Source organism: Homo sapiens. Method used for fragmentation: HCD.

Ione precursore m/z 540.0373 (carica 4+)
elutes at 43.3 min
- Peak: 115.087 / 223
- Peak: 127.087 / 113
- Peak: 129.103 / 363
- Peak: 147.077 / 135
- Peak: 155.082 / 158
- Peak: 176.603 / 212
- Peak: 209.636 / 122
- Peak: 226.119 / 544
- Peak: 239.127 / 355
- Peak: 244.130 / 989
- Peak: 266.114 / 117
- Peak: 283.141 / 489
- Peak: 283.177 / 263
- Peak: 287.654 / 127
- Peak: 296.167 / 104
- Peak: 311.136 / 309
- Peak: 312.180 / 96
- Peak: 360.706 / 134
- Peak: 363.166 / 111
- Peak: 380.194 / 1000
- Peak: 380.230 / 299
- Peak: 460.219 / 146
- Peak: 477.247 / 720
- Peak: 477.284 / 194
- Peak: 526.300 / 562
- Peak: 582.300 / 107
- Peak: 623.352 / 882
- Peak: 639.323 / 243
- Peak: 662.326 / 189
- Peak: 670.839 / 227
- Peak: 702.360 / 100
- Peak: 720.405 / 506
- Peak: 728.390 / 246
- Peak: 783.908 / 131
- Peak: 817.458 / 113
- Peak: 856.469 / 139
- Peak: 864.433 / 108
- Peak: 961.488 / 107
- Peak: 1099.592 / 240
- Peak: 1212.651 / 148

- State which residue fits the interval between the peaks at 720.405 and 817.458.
  Here the gap is 97.053, a match for proline (P) with its residue mass of 97.053.

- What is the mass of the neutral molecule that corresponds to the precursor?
  It comes to 2156.120 Da, via (m/z − 1.00728) × 4.

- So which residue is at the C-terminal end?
  It is glutamine (Q).

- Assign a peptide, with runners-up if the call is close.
  PQGPPPQGGNKPQGPPPPGKPQ (99%)

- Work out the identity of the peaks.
  147.077 is y1, 244.130 is y2, 526.300 is y5, 623.352 is y6, 312.180 is y6^2, 720.405 is y7, 360.706 is y7^2, 817.458 is y8, 1099.592 is y11, 728.390 is y15^2, 226.119 is b2, 283.141 is b3, 380.194 is b4, 477.247 is b5, 702.360 is b7, 670.839 is b14^2, 783.908 is y16-17^2, 266.114 is b3-17, 363.166 is b4-17, 460.219 is b5-17, 662.326 is b14-17^2, 127.087 is int(GP-28), 155.082 is int(GP), 283.177 is int(PGK), 380.230 is int(PPGK), 477.284 is int(PPPGK), 582.300 is int(PQGGNK)

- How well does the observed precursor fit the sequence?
  The m/z should be 540.0354 in theory, so the error is +3.4 ppm.

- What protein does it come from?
  Basic salivary proline-rich protein 2 (PRB2, P02812), residues 78 to 99; the same sequence is also encoded elsewhere (other genes: 1).

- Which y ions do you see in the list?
  y1, y2, y5, y6, y7, y8, y11 and y15.